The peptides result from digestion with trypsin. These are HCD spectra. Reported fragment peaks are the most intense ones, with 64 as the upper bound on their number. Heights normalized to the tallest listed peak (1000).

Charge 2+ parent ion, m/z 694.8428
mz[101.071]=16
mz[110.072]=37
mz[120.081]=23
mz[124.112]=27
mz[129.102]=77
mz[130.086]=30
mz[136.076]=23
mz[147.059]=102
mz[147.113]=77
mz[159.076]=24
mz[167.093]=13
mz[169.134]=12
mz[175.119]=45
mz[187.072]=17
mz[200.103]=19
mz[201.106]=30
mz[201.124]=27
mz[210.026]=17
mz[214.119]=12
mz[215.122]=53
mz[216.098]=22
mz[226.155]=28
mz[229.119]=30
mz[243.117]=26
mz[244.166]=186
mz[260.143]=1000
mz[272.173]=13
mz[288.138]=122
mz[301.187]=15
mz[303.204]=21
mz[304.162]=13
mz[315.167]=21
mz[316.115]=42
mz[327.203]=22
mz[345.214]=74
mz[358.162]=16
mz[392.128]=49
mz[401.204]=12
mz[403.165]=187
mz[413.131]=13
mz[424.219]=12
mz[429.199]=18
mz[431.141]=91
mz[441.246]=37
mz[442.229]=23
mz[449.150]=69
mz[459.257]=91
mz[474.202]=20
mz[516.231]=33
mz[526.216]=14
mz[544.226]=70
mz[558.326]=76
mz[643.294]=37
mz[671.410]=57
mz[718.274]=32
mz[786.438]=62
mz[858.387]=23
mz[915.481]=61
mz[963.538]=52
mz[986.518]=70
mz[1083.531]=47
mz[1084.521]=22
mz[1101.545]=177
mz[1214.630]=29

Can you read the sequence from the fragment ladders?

Precursor m/z 694.8428 at 2+ works out to 1387.671 Da neutral mass.

y series from the C-terminal end, starting value H2O + H+ (19.018):
y1 147.113: +128.095 = K
y2 244.166: +97.053 = P
y3 345.214: +101.048 = T
y4 459.257: +114.043 = N
y5 558.326: +99.069 = V
y6 671.410: +113.084 = L/I
y7 786.438: +115.028 = D
y8 915.481: +129.043 = E
y9 986.518: +71.037 = A
y10 1101.545: +115.027 = D
y11 1214.630: +113.085 = L/I
From: last y ion; to: whole peptide (MH+); difference: 174.05 = a gap consistent with S + S

b series read N-terminus first; origin at a proton (1.007):
b2 288.138: +287.131 = possibly M + R, or T + W (order not shown)
b3 403.165: +115.027 = D
b4 474.202: +71.037 = A
b6 718.274: +244.072 = possibly D + E, or M(+15.99) + P (order not shown)

So far the sequence reads <174.05>LDAEDLVNTPK, with masses in place of the unread parts. L is written for L/I.

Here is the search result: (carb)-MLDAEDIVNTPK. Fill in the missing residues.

174.05: (carb)-M, 174.046 by calculation
Calculated mass 1387.665 Da; observed 1387.671 Da.

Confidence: secure, 99%
Fragment matches:
y1 147.113
y2 244.166
y3 345.214
y4 459.257
y5 558.326
y6 671.410
y7 786.438
y8 915.481
y9 986.518
y10 1101.545
y11 1214.630
b2 288.138
b3 403.165
b4 474.202
b6 718.274
y1-H2O 129.102
y1-NH3 130.086
y2-H2O 226.155
y3-H2O 327.203
y4-H2O 441.246
y4-NH3 442.229
y10-H2O 1083.531
y10-NH3 1084.521
a1 147.059
a2 260.143
DA-CO internal 159.076
DA internal 187.072
LD-CO internal 201.124
VN internal 214.119
NT internal 216.098
LD internal 229.119
VNT internal 315.167
DAE internal 316.115
EDI internal 358.162
LDAE internal 429.199
DAED internal 431.141